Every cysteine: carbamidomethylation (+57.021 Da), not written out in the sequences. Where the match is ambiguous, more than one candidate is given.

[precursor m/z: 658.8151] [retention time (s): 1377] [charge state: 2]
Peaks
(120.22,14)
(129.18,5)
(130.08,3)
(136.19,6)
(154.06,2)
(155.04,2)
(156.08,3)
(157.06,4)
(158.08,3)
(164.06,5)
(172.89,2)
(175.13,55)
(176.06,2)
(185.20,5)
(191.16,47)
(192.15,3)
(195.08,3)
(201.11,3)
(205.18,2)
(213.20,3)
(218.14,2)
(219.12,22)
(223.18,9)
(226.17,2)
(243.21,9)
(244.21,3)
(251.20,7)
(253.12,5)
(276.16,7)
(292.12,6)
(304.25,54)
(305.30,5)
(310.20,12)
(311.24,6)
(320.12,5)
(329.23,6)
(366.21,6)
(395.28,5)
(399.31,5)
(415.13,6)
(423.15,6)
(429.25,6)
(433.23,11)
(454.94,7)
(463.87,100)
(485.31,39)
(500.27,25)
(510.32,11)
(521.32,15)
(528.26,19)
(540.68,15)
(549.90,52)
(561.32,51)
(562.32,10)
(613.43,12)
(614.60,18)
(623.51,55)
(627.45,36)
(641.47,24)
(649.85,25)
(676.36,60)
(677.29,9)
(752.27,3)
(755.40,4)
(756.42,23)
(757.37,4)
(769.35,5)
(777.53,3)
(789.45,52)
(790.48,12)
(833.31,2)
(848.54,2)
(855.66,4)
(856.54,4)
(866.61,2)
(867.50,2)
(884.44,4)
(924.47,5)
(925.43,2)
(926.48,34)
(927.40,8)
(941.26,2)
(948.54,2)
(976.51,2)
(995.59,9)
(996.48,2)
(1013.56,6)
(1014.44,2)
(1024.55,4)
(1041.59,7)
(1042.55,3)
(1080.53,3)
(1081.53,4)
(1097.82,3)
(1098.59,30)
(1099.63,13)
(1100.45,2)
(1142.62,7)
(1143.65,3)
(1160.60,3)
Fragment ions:
- y(7)(2+), 463.87
- y(5), 676.36
- y(10)(2+), 623.51
- y(1), 175.13
- y(2), 304.25
- y(9)(2+), 549.90
- y(6), 789.45
- y(4), 561.32
- a(2), 191.16
- y(7), 926.48
- y(9), 1098.59
- prec-H2O(2+), 649.85
- a(5), 500.27
- b(6), 641.47
- b(7), 756.42
- b(2), 219.12
- b(5), 528.26
- y(8)(2+), 521.32
- imm. F, 120.22
- y(9) iso1, 1099.63
- y(6) iso1, 790.48
- b(5)-H2O, 510.32
- y(3), 433.23
- y(4) iso1, 562.32
- b(9)-H2O, 995.59
- y(5) iso1, 677.29
- y(7) iso1, 927.40
- y(8), 1041.59
- b(3), 276.16
- b(10), 1142.62
- b(9), 1013.56
- y(6)(2+), 395.28
- b(7) iso1, 757.37
- y(9)-NH3, 1081.53
- y(8)-NH3, 1024.55
- b(8), 884.44
- y(8) iso1, 1042.55
- y(9)-H2O, 1080.53
- b(2)-H2O, 201.11
- b(10) iso1, 1143.65
- b(9) iso1, 1014.44
- b(8)-NH3, 867.50
Call: AFGDHLDKEER (secure)
Modified residues: none
Calculated monoisotopic mass: 1315.6157 Da
Precursor mass error: -0.0 ppm
Intensity explained: 73%
Observed mass: 1315.616 Da

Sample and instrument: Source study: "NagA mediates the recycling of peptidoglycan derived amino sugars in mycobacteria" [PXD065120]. Derived from Mycolicibacterium smegmatis. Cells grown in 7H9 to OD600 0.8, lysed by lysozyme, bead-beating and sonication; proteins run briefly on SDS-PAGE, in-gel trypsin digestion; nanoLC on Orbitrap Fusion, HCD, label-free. Sample conditions: material: whole cells; medium: Middlebrook 7H9; time: mid-exponential phase (OD600 0.8); genotype: wild type. Enzymatic digestion was performed using trypsin. Instrument used: Orbitrap Fusion. Fragment tolerance: 0.5 m/z.